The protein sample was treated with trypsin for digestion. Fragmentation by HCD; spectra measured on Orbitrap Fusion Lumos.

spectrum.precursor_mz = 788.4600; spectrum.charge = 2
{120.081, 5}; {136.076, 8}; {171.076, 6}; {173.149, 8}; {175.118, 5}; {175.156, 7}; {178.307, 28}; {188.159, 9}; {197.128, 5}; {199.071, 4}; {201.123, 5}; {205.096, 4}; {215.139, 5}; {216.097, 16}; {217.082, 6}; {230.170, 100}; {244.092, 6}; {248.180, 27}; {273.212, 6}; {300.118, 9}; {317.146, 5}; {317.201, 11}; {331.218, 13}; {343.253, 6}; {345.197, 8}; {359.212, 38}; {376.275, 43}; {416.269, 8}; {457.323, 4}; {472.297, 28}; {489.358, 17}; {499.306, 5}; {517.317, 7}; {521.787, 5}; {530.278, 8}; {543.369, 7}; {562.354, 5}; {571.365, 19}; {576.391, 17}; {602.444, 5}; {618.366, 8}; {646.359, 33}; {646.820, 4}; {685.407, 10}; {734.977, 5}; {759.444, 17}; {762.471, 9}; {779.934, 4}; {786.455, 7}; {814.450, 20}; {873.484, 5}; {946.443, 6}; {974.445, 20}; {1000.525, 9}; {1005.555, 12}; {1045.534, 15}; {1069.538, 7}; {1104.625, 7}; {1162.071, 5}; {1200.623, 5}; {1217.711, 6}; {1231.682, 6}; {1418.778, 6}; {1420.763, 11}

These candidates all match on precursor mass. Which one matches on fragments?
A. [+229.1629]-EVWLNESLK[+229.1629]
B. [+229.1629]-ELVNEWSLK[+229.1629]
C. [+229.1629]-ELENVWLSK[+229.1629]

Pick B, [+229.1629]-ELVNEWSLK[+229.1629].

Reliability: almost certain, 99%
Explained peaks: tag ion (230.170), y1 (376.275), b1 (359.212), b2 (472.297), b5 (814.450), b3 (571.365), y2 (489.358), y3 (576.391), a1 (331.218), y6 (1005.555), b4 (685.407), b6 (1000.525), y4 (762.471), a3 (543.369), y7 (1104.625), a5 (786.455), y8 (1217.711)